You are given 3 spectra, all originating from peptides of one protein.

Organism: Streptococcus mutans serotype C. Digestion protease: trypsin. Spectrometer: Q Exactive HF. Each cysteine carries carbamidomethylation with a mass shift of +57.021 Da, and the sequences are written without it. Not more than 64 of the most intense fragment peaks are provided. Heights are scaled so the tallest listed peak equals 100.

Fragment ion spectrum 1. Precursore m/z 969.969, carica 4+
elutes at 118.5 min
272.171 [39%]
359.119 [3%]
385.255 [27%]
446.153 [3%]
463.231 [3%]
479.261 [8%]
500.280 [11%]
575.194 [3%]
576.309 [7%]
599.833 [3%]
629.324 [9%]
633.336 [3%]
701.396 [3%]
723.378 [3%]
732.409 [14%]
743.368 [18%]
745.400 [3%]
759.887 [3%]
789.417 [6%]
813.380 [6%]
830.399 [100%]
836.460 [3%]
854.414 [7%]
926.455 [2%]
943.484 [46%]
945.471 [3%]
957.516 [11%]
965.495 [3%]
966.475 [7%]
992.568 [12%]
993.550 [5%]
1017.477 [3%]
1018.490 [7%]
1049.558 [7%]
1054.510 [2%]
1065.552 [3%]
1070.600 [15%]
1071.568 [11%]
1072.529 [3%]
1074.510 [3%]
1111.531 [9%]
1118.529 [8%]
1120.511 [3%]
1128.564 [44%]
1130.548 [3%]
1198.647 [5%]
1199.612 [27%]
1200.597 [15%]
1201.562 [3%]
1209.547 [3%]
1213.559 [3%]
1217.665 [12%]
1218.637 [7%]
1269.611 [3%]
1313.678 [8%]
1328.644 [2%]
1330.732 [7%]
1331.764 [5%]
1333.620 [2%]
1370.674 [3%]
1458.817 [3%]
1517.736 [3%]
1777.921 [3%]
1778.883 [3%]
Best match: LFPDIHLGVGPAIQDGFYYDTDNEAGQISNEDLPR, probability 99%
Marked peaks:
mz,ion
272.171,y2
385.255,y3
500.280,y4
629.324,y5
743.368,y6
830.399,y7
943.484,y8
1128.564,y10
1199.612,y11
1328.644,y12
723.378,b6
836.460,b7
1217.665,b12
1458.817,b14
1777.921,b17
813.380,y7-17
926.455,y8-17
1054.510,y9-17
1111.531,y10-17
359.119,internal DNE
446.153,internal DTDN
463.231,internal PDIH
479.261,internal DIHL
576.309,internal PDIHL
633.336,internal PDIHLG

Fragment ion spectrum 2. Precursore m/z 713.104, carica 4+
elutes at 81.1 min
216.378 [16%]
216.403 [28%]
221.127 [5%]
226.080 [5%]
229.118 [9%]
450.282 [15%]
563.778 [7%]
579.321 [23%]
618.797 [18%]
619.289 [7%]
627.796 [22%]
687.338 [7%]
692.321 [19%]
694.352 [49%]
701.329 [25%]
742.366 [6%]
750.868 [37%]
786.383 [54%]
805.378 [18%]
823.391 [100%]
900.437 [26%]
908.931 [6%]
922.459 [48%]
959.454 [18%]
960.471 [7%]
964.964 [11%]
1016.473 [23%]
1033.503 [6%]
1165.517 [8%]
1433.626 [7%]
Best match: VREMTLNDGHTFVALDQVEDEFKR, probability 99%
Marked peaks:
mz,ion
450.282,y3
579.321,y4
694.352,y5
823.391,y6
922.459,y7
959.454,b8
1016.473,b9
627.796,b11^2+
701.329,b12^2+
750.868,b13^2+
786.383,b14^2+
900.437,b16^2+
805.378,y6-18
1033.503,y8-17
908.931,y15-17^2+
618.797,b11-18^2+
619.289,b11-17^2+
692.321,b12-18^2+
229.118,internal LD

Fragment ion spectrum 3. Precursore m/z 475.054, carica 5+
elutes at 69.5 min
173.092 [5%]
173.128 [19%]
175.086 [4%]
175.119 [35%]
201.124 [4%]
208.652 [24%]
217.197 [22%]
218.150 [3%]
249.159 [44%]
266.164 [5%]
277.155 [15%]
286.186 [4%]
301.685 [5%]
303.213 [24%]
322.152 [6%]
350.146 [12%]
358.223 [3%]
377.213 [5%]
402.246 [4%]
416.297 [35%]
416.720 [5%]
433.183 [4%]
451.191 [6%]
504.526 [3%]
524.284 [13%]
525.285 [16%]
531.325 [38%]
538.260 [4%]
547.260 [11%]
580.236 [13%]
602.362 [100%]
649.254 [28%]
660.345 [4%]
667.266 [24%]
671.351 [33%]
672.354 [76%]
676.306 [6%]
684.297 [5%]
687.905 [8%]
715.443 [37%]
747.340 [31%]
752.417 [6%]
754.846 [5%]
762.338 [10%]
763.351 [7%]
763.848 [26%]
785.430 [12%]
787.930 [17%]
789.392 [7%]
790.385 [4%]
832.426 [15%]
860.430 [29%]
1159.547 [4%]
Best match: QTHTESIAEFRENILADIKR, probability 99%
Marked peaks:
mz,ion
175.119,y1
303.213,y2
416.297,y3
208.652,y3^2+
531.325,y4
266.164,y4^2+
602.362,y5
301.685,y5^2+
715.443,y6
358.223,y6^2+
687.905,y11^2+
752.417,y12^2+
787.930,y13^2+
684.297,b6
286.186,y2-17
350.146,b3-17
175.086,b3-18^2+
451.191,b4-17
580.236,b5-17
667.266,b6-17
763.351,b13-18^2+
763.848,b13-17^2+
173.128,internal SI-28
201.124,internal SI
547.260,internal FREN

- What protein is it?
  Threonine--tRNA ligase (thrS, Q8DT12).

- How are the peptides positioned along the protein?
  LFPDIHLGVGPAIQDGFYYDTDNEAGQISNEDLPR (86-120), VREMTLNDGHTFVALDQVEDEFKR (378-401), QTHTESIAEFRENILADIKR (622-641).

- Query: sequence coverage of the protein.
  79 out of 649 residues (12%).